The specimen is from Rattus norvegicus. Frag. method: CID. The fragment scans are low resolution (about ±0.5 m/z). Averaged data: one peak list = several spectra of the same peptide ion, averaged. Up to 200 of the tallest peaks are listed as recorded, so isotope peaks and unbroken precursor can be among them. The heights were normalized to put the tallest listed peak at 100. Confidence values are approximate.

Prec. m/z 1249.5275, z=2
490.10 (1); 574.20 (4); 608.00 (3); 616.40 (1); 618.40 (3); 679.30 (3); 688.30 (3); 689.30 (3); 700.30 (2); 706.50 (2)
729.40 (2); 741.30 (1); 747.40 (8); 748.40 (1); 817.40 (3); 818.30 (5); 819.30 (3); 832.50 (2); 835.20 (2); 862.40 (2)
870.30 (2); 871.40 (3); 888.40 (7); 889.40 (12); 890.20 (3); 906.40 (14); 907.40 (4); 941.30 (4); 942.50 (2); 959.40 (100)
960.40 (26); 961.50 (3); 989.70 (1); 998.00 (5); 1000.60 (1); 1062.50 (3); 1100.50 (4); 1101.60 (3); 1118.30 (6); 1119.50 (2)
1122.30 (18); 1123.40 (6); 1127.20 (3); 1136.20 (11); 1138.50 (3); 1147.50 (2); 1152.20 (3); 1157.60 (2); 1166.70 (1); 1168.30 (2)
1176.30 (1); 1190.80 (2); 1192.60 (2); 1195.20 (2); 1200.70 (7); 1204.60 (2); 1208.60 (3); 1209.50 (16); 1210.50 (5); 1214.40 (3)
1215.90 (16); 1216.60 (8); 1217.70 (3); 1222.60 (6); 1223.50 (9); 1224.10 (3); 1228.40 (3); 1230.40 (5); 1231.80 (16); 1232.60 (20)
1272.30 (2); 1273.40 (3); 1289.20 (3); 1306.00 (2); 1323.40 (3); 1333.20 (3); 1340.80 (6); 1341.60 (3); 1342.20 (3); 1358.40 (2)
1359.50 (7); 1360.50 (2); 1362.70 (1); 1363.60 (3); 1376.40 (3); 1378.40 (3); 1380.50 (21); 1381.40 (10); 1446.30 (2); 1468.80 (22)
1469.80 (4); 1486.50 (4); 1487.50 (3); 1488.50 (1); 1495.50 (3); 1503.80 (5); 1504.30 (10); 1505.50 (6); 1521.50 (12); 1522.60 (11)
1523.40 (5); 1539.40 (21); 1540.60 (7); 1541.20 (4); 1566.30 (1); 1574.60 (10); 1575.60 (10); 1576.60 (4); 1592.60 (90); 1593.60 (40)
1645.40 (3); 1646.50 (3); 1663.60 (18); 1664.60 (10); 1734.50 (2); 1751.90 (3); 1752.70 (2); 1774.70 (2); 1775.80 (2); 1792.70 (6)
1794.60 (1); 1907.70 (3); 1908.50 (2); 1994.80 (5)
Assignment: QVFESDEAPDGNSYPDEQDDLK (confidence 0.99)
PTMs: none; Formula: C105H152N26O45; Intensity explained: 63%; Order taken from the database: Q1-V2, F3-E4, G11-N12, P15-D16, E17-K22
Ion assignments: y_6 at 747.40, y_8 at 959.40, y_9 at 1122.30, y_10 at 1209.50, y_12 at 1380.50, y_13 at 1495.50, y_14 at 1592.60, y_15 at 1663.60, y_16 at 1792.70, y_17 at 1907.70, y_18 at 1994.80, y_20^2+ at 1136.20, b_7 at 835.20, b_8 at 906.40, b_10 at 1118.30, b_13 at 1376.40, y_12-NH3 at 1363.60, y_14-H2O at 1574.60, y_14-NH3 at 1575.60, y_16-H2O at 1774.70, b_5-NH3 at 574.20, b_6-H2O at 688.30, b_7-H2O at 817.40, b_7-NH3 at 818.30, b_8-H2O at 888.40, b_8-NH3 at 889.40, b_10-H2O at 1100.50, b_13-H2O at 1358.40, b_13-NH3 at 1359.50, b_14-H2O at 1521.50, y_6 isotope at 748.40, b_7-NH3 isotope at 819.30, b_8 isotope at 907.40, y_8 isotope at 960.40, b_10-H2O isotope at 1101.60, b_10 isotope at 1119.50, y_9 isotope at 1123.40, y_10 isotope at 1210.50, b_13-NH3 isotope at 1360.50, y_12 isotope at 1381.40, b_14-H2O isotope at 1522.60, y_14-NH3 isotope at 1576.60, y_14 isotope at 1593.60, y_15 isotope at 1664.60, y_16-H2O isotope at 1775.80, y_17 isotope at 1908.50